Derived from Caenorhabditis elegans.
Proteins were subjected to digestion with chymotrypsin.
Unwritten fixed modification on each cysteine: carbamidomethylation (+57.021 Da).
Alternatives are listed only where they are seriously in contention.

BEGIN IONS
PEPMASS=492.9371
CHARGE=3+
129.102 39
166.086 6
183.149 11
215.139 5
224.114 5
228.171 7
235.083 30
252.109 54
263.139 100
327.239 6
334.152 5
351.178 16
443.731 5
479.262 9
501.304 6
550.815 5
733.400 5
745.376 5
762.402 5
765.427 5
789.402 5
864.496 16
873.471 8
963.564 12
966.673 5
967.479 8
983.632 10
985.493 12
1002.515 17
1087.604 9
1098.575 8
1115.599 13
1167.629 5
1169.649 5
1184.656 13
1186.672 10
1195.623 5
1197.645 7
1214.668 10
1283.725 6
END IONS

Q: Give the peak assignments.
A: 166.086 = y1, 263.139 = y2, 252.109 = b2, 351.178 = b3, 745.376 = b6, 873.471 = b7, 1002.515 = b8, 1115.599 = b9, 1214.668 = b10, 235.083 = b2-NH3, 334.152 = b3-NH3, 985.493 = b8-NH3, 1098.575 = b9-NH3, 1197.645 = b10-NH3, 224.114 = a2, 1087.604 = a9, 1186.672 = a10, 228.171 = internal VK

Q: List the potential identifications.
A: NHVKEHKEIVPF
Confidence in the match: firm, 99%
Competing matches: n/a

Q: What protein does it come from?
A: Large ribosomal subunit protein uL22 (rpl-17, Q9BL19), residues 51 to 62.

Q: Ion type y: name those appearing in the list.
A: y1 and y2.